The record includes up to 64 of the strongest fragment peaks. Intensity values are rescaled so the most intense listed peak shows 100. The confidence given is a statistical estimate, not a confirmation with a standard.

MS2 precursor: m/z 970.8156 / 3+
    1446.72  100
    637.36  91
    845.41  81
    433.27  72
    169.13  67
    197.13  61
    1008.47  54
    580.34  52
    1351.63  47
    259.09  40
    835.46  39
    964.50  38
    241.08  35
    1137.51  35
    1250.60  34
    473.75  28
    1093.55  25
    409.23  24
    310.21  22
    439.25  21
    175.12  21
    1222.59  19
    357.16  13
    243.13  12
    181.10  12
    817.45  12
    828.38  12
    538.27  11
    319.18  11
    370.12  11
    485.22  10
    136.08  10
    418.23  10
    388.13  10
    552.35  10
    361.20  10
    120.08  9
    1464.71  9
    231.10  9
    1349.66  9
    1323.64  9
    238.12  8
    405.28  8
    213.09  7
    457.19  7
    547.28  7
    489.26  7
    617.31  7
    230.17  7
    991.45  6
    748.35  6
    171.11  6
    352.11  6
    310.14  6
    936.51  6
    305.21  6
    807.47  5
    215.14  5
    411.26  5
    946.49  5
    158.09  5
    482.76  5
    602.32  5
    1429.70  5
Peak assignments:
y1+	175.12
y2+	361.20
y3+	489.26
y4+	617.31
y5+	748.35
y6+	845.41
y7+	1008.47
y8+	1137.51
y9+	1250.60
y10+	1349.66
y11+	1446.72
b1+	433.27
b2+	580.34
b3+	637.36
b5+	835.46
b6+	964.50
b7+	1093.55
b8+	1222.59
b9+	1351.63
b10+	1464.71
y1-NH3+	158.09
y6-NH3+	828.38
y7-NH3+	991.45
y11-NH3+	1429.70
b5-H2O+	817.45
b6-H2O+	946.49
a1+	405.28
a2+	552.35
a5+	807.47
a6+	936.51
a9+	1323.64
int. PV-CO	169.13
int. PV	197.13
int. TE-H2O	213.09
int. EI-CO	215.14
int. TE	231.10
int. EE-H2O	241.08
int. EI	243.13
int. EE	259.09
int. IPV	310.21
int. PMQ	357.16
int. EEE-H2O	370.12
int. EEE	388.13
int. EIPV	439.25
int. PTEE	457.19
int. PMQQ	485.22
int. PVLEY	602.32
imm(F)	120.08
imm(Y)	136.08
cleaved tag	305.21
Peptide: [TMTpro]-QFGPTEEEEIPVLEYPMQQWR
Confidence: 0.99
Modifications: a TMTpro tag on the N-terminus
Share of listed intensity explained: 89%
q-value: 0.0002

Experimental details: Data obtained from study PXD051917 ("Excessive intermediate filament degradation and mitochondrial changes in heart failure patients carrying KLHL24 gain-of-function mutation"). Taxon: Homo sapiens. Digestion of the proteins employed trypsin. Precursors were fragmented using HCD; instrument: Orbitrap Exploris 480.